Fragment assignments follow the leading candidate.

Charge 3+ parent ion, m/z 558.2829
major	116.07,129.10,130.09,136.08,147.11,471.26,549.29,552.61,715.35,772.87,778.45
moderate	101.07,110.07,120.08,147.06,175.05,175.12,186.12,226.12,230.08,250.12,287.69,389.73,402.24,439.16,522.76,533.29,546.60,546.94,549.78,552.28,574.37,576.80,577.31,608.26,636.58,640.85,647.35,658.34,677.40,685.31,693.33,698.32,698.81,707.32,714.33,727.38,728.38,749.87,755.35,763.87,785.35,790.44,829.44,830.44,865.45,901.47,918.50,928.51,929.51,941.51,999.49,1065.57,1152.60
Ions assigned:
Q immonium: 101.07
F immonium: 120.08
y1-H2O: 129.10
y1-NH3: 130.09
Y immonium: 136.08
y1: 147.11
b2-H2O: 226.12
int(DN): 230.08
y5^2: 287.69
y9^2: 533.29
p-H2O^3: 552.28
p-NH3^3: 552.61
y5: 574.37
y10^2: 576.80
b5: 608.26
y11^2: 658.34
b12-H2O^2: 698.32
b12-NH3^2: 698.81
b12^2: 707.32
y12^2: 715.35
b13^2: 763.87
y13^2: 772.87
y7: 790.44
y8-NH3: 901.47
y8: 918.50
y9: 1065.57
y10: 1152.60
Candidates:
1) KDNYSFQTDRGTLK 0.99
Modifications: none
Precursor mass error: +3.1 ppm
Bonds covered: 10 of 13
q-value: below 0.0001
Protein match: Peptidase M16 domain protein (Amuc_0576, B2UPD6)
Protein positions: 230-243
Organism: Akkermansia muciniphila
Neutral mass: 1671.827 Da

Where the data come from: Species sampled: Akkermansia muciniphila ATCC BAA-835. Sample details: strain: MucT (ATCC BAA-835); material: cells; medium: basal medium; treatment: vehicle control; time: 12 h. The protease here was trypsin. MS/MS on Orbitrap Exploris 480, fragmentation by HCD.